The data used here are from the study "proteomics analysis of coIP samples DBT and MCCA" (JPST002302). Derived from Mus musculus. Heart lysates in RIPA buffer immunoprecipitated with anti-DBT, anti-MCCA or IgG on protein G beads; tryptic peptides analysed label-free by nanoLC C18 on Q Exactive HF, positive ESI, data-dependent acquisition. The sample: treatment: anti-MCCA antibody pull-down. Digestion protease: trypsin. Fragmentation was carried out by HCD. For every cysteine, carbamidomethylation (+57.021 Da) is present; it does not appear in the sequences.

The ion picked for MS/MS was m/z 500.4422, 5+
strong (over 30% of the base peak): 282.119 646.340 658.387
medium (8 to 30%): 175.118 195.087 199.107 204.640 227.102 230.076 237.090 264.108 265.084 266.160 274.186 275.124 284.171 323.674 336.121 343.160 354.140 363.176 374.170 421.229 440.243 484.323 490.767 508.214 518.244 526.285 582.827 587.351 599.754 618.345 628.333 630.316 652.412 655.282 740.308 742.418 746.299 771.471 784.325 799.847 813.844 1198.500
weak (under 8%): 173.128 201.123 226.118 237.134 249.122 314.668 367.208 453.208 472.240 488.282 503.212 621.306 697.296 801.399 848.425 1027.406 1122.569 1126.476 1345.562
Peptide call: LSGHPEFEAGN(+0.98)VHTDFIPQHHK
Match probability: 0.85
Runners-up: anything else (0.15)
Modified residues: deamidation on N11 | Monoisotopic mass: 2497.1775 Da | Mass error: -1.1 ppm | Share of listed intensity explained: 36% | Bonds covered: 7 of 21 | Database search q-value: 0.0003 | Protein's organism: Mus musculus | Precursor neutral mass: 2497.175 Da
Fragment assignments:
* 173.13 = a2
* 201.12 = b2
* 264.11 = int SGH-18
* 266.16 = y2-18
* 282.12 = int SGH
* 284.17 = y2
* 323.67 = y5^2
* 343.16 = int AGN(+0.98)V
* 354.14 = int HTD
* 363.18 = int PQH
* 374.17 = int PEF
* 421.23 = y3
* 453.21 = int N(+0.98)VHT
* 503.21 = int PEFE
* 630.32 = y10^2
* 646.34 = y5
* 801.40 = y14^2
* 1122.57 = y9